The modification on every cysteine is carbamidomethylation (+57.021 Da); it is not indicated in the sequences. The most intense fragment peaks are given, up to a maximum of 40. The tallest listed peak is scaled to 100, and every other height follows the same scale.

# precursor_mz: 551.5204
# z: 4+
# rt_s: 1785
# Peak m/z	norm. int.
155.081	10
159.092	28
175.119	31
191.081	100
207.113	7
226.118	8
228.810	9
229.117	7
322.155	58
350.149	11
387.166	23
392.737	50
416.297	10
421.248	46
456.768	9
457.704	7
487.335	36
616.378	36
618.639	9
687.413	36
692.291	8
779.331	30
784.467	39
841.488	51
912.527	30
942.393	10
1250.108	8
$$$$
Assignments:
155.081	GP internal
159.092	immonium W
175.119	y1
226.118	AGP internal
322.155	a2
350.149	b2
392.737	y7 2+
416.297	y3
421.248	y8 2+
456.768	y9 2+
487.335	y4
616.378	y5
618.639	y17 3+
687.413	y6
784.467	y7
841.488	y8
912.527	y9
Possible sequences:
1. YWSPEHQEAYAGPAEALKR [confident, 99%]
Molecular formula: C100H143N27O30
Precursor error: +1.4 ppm
Intensity explained: 71%
Bonds covered: 9 of 18
Source protein: DUF2093 domain-containing protein (CCNA_02330, A0A0H3CA61)
Protein positions: 49-67
Observed mass: 2202.052 Da
Order taken from the database: Y1-W2, S3-Y10, L17-K18

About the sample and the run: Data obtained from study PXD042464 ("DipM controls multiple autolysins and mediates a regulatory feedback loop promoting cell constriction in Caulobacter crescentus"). Taxon: Caulobacter vibrioides. Experimental condition: strain: NA1000 derivative; material: cells; extract: anti-FLAG co-immunoprecipitation after formaldehyde crosslinking. Digested with trypsin. Note that the data were acquired on Q Exactive Plus with HCD fragmentation.